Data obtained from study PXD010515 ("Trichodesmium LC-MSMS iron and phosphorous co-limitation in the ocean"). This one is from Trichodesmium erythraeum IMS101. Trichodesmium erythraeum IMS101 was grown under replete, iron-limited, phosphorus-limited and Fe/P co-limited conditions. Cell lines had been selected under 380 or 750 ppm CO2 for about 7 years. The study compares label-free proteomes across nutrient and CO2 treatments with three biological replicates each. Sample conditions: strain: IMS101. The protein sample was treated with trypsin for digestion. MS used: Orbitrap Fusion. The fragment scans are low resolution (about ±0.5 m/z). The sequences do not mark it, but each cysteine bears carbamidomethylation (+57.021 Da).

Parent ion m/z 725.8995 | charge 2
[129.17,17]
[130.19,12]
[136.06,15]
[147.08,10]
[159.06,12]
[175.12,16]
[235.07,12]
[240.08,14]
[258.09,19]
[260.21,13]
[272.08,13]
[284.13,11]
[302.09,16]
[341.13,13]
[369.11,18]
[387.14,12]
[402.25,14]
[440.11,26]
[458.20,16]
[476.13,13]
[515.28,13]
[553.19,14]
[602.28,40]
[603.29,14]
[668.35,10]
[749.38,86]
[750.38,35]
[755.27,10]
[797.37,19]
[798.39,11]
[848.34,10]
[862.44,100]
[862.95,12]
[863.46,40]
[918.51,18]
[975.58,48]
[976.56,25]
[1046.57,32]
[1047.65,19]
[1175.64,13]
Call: SSTEAIIFSILNR
Est. probability: 99%
Not ruled out: nothing close
Modifications: none
Monoisotopic mass: 1449.7827 Da
Share of listed intensity explained: 63%
Cleavages seen: 8 of 12
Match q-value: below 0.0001
Protein's organism: Trichodesmium erythraeum
Neutral mass: 1449.784 Da
Order not shown by the fragments: S1-T3, L11-R13
Annotation:
[129.17,17] [?]
[130.19,12] [?]
[136.06,15] [?]
[147.08,10] [a2+]
[159.06,12] [?]
[175.12,16] [y1+ or b2+]
[235.07,12] [?]
[240.08,14] [?]
[258.09,19] [b3-H2O+]
[260.21,13] [?]
[272.08,13] [y2-NH3+]
[284.13,11] [?]
[302.09,16] [?]
[341.13,13] [?]
[369.11,18] [?]
[387.14,12] [b4-H2O+]
[402.25,14] [y3+]
[440.11,26] [?]
[458.20,16] [b5-H2O+]
[476.13,13] [b5+]
[515.28,13] [y4+]
[553.19,14] [?]
[602.28,40] [y5+]
[603.29,14] [y5+ 13C]
[668.35,10] [?]
[749.38,86] [y6+]
[750.38,35] [y6+ 13C]
[755.27,10] [?]
[797.37,19] [?]
[798.39,11] [?]
[848.34,10] [?]
[862.44,100] [y7+]
[862.95,12] [?]
[863.46,40] [?]
[918.51,18] [?]
[975.58,48] [y8+]
[976.56,25] [y8+ 13C]
[1046.57,32] [y9+]
[1047.65,19] [y9+ 13C]
[1175.64,13] [y10+]